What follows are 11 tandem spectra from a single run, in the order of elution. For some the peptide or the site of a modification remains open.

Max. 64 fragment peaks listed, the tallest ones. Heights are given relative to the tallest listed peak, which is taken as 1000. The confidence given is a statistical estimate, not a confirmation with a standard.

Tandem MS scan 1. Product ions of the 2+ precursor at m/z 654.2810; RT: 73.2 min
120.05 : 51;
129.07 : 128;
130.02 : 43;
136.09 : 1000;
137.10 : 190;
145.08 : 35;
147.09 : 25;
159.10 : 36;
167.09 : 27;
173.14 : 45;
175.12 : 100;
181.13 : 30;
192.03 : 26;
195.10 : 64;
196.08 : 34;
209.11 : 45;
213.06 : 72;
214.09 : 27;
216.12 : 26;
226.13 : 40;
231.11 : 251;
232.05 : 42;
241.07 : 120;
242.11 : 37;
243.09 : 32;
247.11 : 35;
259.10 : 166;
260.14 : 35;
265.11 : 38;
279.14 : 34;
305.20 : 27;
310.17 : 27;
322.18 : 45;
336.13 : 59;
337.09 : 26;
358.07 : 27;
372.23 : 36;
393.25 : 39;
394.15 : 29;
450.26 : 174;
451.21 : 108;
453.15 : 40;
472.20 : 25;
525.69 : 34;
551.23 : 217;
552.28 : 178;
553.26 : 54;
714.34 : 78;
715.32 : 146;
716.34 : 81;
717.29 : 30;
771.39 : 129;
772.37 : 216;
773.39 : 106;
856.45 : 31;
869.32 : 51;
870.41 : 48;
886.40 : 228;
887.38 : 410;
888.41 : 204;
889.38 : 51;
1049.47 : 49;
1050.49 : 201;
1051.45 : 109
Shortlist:
  EEYN(deam)GYTGAFR	0.90
Peaks accounted for: {"y1": 175.12, "y2": 322.18, "y3": 393.25, "y4": 450.26, "y5": 551.23, "y6": 714.34, "y7": 771.39, "y8": 886.40, "y9": 1049.47, "b2": 259.10, "y2-NH3": 305.20, "y8-NH3": 869.32, "b2-H2O": 241.07, "a2": 231.11, "a8": 887.38, "imm F": 120.05, "imm Y": 136.09}

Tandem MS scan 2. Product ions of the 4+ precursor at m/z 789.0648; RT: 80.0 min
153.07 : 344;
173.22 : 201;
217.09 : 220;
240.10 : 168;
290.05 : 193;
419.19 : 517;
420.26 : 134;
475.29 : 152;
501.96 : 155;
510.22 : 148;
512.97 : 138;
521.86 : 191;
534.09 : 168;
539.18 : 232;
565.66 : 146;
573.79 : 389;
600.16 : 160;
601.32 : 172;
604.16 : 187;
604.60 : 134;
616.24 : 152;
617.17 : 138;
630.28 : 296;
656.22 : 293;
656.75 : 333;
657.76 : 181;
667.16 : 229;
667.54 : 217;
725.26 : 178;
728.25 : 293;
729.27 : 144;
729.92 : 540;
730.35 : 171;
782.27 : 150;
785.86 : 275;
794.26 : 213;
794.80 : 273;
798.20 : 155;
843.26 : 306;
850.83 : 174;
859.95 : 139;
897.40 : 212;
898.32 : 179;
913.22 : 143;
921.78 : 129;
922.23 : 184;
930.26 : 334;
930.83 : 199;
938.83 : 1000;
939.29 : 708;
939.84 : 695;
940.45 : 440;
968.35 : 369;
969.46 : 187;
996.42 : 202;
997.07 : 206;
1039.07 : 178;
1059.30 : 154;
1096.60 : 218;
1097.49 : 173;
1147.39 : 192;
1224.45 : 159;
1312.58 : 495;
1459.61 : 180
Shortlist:
  STC(cam)HN(deam)QNSM(ox)SIC(cam)EEFSQQADDKGC(cam)FR	0.45
  STC(cam)HNQN(deam)SM(ox)SIC(cam)EEFSQQADDKGC(cam)FR	0.35
  STC(cam)HNQ(deam)NSM(ox)SIC(cam)EEFSQQADDKGC(cam)FR	0.15
Positional isomers that this scan does not fully resolve.
Peaks accounted for (top candidate): {"y4": 539.18, "y5": 667.16, "y6": 782.27, "y7": 897.40, "y8": 968.35, "y10": 1224.45, "y11^2": 656.75, "y12^2": 729.92, "y13^2": 794.80, "y15^2": 938.83, "y17^2": 1039.07, "b7": 843.26, "b8": 930.26, "b15^2": 922.23, "b9-H2O": 1059.30, "y8 iso1": 969.46}

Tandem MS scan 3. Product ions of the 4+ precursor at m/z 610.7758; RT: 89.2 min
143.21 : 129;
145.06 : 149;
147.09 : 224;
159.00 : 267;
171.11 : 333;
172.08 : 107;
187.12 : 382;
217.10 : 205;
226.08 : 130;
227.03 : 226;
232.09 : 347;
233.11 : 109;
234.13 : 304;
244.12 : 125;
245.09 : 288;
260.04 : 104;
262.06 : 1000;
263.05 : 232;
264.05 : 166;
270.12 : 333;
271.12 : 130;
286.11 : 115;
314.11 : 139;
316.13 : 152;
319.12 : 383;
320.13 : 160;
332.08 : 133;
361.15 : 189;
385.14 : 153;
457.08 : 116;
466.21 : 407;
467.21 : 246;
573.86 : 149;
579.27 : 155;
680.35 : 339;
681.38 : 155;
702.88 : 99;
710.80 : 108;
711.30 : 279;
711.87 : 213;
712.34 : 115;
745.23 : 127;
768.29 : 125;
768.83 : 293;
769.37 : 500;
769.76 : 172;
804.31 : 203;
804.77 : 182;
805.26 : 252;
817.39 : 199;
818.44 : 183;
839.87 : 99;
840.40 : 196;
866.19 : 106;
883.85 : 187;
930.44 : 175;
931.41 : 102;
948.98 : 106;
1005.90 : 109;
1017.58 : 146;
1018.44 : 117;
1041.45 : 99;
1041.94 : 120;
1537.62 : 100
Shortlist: unassigned

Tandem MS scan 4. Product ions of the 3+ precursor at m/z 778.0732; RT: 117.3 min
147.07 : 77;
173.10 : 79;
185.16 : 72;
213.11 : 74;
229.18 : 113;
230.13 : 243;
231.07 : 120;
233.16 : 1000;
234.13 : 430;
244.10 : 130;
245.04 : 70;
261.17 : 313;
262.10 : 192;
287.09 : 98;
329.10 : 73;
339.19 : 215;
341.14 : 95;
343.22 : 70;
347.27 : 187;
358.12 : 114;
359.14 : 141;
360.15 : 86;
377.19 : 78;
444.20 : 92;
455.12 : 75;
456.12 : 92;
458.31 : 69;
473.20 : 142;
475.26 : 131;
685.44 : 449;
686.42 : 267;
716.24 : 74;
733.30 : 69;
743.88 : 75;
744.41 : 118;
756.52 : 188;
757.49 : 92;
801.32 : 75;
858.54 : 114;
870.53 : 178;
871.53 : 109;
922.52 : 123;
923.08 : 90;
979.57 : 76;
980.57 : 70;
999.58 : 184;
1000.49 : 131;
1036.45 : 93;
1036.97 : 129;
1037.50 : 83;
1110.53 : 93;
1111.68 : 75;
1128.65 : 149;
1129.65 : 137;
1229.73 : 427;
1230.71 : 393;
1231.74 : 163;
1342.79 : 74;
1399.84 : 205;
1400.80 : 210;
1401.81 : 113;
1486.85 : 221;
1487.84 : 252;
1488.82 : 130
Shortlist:
  IFNN(deam)GADLSGITEENAPLKLSK	0.70
  IFNNGADLSGITEEN(deam)APLKLSK	0.10
Positional isomers that this scan does not fully resolve.
Peaks accounted for (top candidate): {"y1": 147.07, "y2": 234.13, "y3": 347.27, "y4": 475.26, "y6": 685.44, "y6^2": 343.22, "y7": 756.52, "y8": 870.53, "y9": 999.58, "y10": 1128.65, "y11": 1229.73, "y12": 1342.79, "y13": 1399.84, "y14": 1486.85, "y14^2": 744.41, "y19^2": 979.57, "y20^2": 1036.97, "b2": 261.17, "b7": 733.30, "y3-H2O": 329.10, "y4-NH3": 458.31, "b4-NH3": 473.20, "b7-NH3": 716.24, "a2": 233.16, "y21^2 or y10-H2O": 1110.53, "y7 iso1": 757.49, "y8 iso1": 871.53, "y9 iso1": 1000.49, "y11 iso1": 1230.71, "y13 iso1": 1400.80, "y14 iso1": 1487.84}

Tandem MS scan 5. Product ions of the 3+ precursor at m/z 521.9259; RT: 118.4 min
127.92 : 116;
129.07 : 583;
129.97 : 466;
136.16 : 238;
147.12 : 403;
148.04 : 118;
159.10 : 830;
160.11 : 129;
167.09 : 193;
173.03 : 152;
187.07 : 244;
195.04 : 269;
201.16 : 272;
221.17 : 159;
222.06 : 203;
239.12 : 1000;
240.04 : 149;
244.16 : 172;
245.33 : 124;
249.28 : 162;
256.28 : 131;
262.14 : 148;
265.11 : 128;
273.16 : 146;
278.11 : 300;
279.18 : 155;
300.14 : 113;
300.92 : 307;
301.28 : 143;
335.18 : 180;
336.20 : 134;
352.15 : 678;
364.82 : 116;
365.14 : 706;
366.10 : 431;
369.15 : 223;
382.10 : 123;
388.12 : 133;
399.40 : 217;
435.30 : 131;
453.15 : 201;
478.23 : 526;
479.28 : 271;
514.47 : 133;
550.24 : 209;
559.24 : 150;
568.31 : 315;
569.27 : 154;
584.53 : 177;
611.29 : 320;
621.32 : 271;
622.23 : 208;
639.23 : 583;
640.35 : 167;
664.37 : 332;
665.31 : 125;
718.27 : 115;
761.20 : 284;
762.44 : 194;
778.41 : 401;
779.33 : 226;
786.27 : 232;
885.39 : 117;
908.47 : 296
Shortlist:
  THITN(deam)AFNWLSMK	0.98
Peaks accounted for: {"y1": 147.12, "y2": 278.11, "y3": 365.14, "y4": 478.23, "y5": 664.37, "y6": 778.41, "b2": 239.12, "b3": 352.15, "b4": 453.15, "b5": 568.31, "b6": 639.23, "b7": 786.27, "y1-H2O": 129.07, "b5-H2O": 550.24, "b6-H2O": 621.32, "imm W": 159.10, "b5 iso1": 569.27, "b6 iso1": 640.35, "y5 iso1": 665.31, "y6 iso1": 779.33}

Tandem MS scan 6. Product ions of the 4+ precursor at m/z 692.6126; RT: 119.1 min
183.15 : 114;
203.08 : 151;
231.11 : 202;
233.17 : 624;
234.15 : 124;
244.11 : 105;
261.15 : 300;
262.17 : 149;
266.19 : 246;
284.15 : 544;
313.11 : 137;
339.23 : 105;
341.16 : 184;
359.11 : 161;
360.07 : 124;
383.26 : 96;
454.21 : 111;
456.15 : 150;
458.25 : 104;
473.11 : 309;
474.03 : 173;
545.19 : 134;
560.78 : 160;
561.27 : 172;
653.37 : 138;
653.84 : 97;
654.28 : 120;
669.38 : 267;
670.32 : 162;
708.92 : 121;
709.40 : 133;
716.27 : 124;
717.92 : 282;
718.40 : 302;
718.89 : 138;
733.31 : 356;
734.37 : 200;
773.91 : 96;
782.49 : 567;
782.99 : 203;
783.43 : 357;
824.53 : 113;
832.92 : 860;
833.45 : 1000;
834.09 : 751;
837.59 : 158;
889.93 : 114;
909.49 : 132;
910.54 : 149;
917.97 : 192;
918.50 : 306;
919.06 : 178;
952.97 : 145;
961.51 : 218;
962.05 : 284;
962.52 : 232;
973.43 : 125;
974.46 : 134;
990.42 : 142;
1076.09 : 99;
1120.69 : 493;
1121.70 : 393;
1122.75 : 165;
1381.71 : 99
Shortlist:
  IFNN(deam)GADLSGITEENAPLKLSQAVHK	0.75
  IFN(deam)NGADLSGITEENAPLKLSQAVHK	0.15
Positional isomers that this scan does not fully resolve.
Peaks accounted for (top candidate): {"y2": 284.15, "y3": 383.26, "y4": 454.21, "y6": 669.38, "y7": 782.49, "y8": 910.54, "y10": 1120.69, "y12^2": 653.37, "y13^2": 718.40, "y15^2": 833.45, "y16^2": 889.93, "y17^2": 918.50, "y18^2": 961.51, "b2": 261.15, "b7": 733.31, "b10": 990.42, "y2-H2O": 266.19, "y13-H2O^2": 708.92, "b7-NH3": 716.27, "b10-NH3": 973.43, "a2": 233.17, "b7 iso1": 734.37, "y10 iso1": 1121.70}

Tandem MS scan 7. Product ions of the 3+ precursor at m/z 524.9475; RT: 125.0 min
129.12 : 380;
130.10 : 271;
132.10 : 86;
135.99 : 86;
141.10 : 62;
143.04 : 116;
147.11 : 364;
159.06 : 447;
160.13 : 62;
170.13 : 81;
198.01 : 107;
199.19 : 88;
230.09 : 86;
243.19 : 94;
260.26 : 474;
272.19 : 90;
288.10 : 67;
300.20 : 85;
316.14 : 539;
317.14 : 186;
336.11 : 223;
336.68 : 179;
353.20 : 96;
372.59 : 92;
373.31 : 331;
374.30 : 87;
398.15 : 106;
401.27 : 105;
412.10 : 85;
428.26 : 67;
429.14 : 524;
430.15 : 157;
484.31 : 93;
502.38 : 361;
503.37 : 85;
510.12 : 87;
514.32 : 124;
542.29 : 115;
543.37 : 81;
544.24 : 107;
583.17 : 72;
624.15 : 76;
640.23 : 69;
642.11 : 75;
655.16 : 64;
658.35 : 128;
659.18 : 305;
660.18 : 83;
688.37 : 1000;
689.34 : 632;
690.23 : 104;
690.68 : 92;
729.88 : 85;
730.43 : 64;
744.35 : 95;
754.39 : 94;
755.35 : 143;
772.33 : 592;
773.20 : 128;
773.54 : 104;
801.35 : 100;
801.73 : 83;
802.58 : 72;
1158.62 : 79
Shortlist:
  NN(deam)GKEDLIWEILK	0.95
Peaks accounted for: {"y1": 147.11, "y2": 260.26, "y3": 373.31, "y4": 502.38, "y5": 688.37, "y6": 801.35, "y6^2": 401.27, "y9": 1158.62, "y12^2": 729.88, "b2": 230.09, "b5": 544.24, "b6": 659.18, "b7": 772.33, "y1-H2O": 129.12, "y2-NH3": 243.19, "y4-H2O": 484.31, "b4-NH3": 398.15, "b7-NH3": 755.35, "imm W": 159.06, "y3 iso1": 374.30, "y4 iso1": 503.37, "b6 iso1": 660.18, "b7 iso1": 773.20}

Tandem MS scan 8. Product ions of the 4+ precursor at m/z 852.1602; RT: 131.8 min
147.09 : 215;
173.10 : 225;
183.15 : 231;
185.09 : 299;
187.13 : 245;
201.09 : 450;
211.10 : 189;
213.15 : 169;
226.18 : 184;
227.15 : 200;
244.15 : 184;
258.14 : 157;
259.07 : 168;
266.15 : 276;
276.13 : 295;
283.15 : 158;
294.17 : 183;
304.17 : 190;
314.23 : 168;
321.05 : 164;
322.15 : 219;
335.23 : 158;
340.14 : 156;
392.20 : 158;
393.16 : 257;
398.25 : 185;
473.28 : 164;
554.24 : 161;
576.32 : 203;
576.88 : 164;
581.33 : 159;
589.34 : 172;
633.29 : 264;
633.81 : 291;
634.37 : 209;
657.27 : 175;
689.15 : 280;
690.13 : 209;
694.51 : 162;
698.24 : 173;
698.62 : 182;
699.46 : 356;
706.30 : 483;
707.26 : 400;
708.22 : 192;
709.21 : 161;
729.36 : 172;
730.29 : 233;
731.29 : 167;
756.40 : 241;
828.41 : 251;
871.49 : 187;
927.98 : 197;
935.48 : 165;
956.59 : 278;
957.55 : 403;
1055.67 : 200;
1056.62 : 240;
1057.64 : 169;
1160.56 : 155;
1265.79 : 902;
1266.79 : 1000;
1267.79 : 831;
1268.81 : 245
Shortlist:
  C(cam)C(cam)AEANPPAC(cam)YGTVLAEFQPLVEEPKN(deam)LVK	0.55
  C(cam)C(cam)AEANPPAC(cam)YGTVLAEFQ(deam)PLVEEPKNLVK	0.20
Positional isomers that this scan does not fully resolve.
Peaks accounted for (top candidate): {"y1": 147.09, "y6": 699.46, "y7": 828.41, "y8": 957.55, "y9": 1056.62, "y11": 1266.79, "y15^2": 871.49, "y16^2": 927.98, "b2": 321.05, "b3": 392.20, "b6": 706.30, "y9 iso1": 1057.64, "y11 iso1": 1267.79}

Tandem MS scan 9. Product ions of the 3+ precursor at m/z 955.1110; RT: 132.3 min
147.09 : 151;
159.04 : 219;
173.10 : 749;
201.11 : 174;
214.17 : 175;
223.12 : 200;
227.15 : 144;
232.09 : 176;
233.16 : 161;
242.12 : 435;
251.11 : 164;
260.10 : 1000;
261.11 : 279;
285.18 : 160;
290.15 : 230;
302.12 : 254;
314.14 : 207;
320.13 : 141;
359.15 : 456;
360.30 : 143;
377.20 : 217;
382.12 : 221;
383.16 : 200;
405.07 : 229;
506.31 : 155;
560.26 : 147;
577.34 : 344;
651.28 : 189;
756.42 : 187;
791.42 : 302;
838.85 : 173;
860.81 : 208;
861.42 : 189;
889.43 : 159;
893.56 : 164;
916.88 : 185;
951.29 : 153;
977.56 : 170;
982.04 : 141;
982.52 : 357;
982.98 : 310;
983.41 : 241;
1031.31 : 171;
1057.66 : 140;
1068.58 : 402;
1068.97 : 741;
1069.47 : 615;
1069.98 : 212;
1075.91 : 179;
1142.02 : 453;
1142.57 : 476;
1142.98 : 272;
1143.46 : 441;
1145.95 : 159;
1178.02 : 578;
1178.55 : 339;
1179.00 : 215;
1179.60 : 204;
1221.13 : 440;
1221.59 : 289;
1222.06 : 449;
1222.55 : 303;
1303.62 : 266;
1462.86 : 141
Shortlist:
  DGSYSAFGDQN(deam)GEREGNTWLTAFVLK	0.65
  DGSYSAFGDQNGEREGN(deam)TWLTAFVLK	0.20
Positional isomers that this scan does not fully resolve.
Peaks accounted for (top candidate): {"y1": 147.09, "y3": 359.15, "y4": 506.31, "y5": 577.34, "y7": 791.42, "y8": 977.56, "y15^2": 860.81, "y17^2": 982.52, "y19^2": 1068.97, "y20^2": 1142.02, "y21^2": 1178.02, "y22^2": 1221.13, "y25^3": 916.88, "b2": 173.10, "b17^2": 893.56, "y5-NH3": 560.26, "b4-H2O": 405.07, "a3": 232.09, "y2-H2O or b3-H2O": 242.12, "y2 or b3": 260.10, "imm W": 159.04, "y3 iso1": 360.30}

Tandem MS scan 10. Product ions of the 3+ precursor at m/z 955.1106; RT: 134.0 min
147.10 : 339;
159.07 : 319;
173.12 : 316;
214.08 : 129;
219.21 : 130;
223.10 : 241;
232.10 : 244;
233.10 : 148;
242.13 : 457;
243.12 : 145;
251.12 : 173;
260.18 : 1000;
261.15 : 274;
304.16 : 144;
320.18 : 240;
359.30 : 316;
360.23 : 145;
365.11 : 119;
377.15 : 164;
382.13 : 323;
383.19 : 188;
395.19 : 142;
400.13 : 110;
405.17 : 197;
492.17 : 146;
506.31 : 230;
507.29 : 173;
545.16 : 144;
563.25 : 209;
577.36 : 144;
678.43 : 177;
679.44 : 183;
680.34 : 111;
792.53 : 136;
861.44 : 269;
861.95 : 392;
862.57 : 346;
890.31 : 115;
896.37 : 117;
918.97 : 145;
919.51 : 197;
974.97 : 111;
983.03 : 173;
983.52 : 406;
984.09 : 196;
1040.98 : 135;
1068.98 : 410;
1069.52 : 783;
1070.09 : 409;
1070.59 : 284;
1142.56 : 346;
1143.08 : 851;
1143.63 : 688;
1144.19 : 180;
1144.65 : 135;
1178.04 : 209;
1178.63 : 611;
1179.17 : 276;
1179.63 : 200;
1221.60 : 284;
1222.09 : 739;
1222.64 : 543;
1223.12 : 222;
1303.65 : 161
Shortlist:
  DGSYSAFGDQNGEREGN(deam)TWLTAFVLK	0.40
  DGSYSAFGDQN(deam)GEREGNTWLTAFVLK	0.35
Positional isomers that this scan does not fully resolve.
Peaks accounted for (top candidate): {"y1": 147.10, "y3": 359.30, "y4": 506.31, "y5": 577.36, "y6": 678.43, "y15^2": 861.44, "y19^2": 1068.98, "y21^2": 1178.04, "b2": 173.12, "b4-H2O": 405.17, "b5-H2O": 492.17, "b6-H2O": 563.25, "a3": 232.10, "a4": 395.19, "b3-H2O or y2-H2O": 242.13, "y2 or b3": 260.18, "imm W": 159.07}

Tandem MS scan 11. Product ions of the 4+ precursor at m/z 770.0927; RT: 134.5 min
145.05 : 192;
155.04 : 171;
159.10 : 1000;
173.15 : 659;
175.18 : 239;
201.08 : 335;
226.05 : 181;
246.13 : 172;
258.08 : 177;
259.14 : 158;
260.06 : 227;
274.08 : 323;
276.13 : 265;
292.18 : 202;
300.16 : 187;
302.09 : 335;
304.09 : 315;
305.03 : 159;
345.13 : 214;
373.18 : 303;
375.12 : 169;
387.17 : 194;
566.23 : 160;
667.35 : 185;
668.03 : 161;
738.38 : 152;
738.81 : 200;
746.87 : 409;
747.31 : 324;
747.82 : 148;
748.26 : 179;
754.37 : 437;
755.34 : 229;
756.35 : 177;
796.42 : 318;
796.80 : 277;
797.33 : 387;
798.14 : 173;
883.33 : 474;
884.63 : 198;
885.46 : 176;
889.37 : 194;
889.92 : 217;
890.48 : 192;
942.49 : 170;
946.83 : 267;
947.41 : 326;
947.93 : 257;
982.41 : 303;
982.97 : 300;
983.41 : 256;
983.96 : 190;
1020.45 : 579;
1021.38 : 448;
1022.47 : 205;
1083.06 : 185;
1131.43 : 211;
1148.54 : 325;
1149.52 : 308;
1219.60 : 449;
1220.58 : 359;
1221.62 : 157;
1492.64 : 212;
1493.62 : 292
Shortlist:
  N(deam)GMAGYYGVSLADWVC(cam)LAQHESNYNTR	0.95
Peaks accounted for: {"y1": 175.18, "y5": 667.35, "y6": 754.37, "y7": 883.33, "y8": 1020.45, "y9": 1148.54, "y10": 1219.60, "y12": 1492.64, "y12^2": 746.87, "y13^2": 796.42, "y14^2": 889.37, "y15^2": 947.41, "y16^2": 982.41, "b2": 173.15, "b3": 304.09, "b4": 375.12, "y2-H2O": 258.08, "y3-NH3": 373.18, "b2-H2O": 155.04, "b8-H2O": 797.33, "a2": 145.05, "y2 or a3": 276.13, "imm W": 159.10, "y6 iso1": 755.34, "b8-H2O iso1": 798.14, "y8 iso1": 1021.38, "y10 iso1": 1220.58}

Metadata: Sampled organism(s): Mus musculus. The peptides result from digestion with trypsin. Fragment m/z values are accurate only to about 0.5.